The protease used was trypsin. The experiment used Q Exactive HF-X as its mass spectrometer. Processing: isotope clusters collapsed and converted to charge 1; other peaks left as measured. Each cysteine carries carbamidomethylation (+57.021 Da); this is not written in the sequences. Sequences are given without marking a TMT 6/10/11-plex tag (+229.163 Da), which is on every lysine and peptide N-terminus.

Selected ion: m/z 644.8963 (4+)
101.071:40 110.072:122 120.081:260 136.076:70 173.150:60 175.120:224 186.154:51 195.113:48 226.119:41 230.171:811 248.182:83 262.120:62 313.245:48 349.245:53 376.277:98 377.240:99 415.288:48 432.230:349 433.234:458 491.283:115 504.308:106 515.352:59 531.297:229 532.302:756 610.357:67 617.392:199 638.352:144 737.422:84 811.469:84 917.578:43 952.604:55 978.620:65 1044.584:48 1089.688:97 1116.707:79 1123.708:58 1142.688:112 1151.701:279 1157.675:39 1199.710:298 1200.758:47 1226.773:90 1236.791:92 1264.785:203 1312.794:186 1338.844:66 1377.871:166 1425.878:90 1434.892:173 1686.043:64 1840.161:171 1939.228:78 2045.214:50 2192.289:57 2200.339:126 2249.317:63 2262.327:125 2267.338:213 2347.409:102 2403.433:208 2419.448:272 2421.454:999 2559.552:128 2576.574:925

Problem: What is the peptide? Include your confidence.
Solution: FNFVGKILGPQGNTIKR, 99%

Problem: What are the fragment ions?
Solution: p 2576.574 | intact tag 230.171 | y9 1199.710 | b6 1151.701 | F immonium 120.081 | y1 175.120 | b7 1264.785 | y10 1312.794 | b9 1434.892 | y13 1840.161 | b8 1377.871 | b3 638.352 | y16 2200.339 | b2 491.283 | y8 1142.688 | b1 377.240 | a7 1236.791 | y11 1425.878 | b4 737.422 | y14 1939.228 | a3 610.357 | y2-NH3 515.352 | a6 1123.708 | a1 349.245 | b15 2045.214 | y6 917.578 | Q immonium 101.071

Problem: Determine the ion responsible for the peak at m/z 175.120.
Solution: Ion: y1. m/z: 175.120. Corresponds to the last residue (R), charge 1+.

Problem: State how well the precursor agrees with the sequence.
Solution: m/z (calc) = 644.8966; error = -0.4 ppm.

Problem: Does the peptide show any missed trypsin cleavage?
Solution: 2 altogether: after K6 and K16.

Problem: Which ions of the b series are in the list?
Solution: b1, b2, b3, b4, b6, b7, b8, b9 and b15.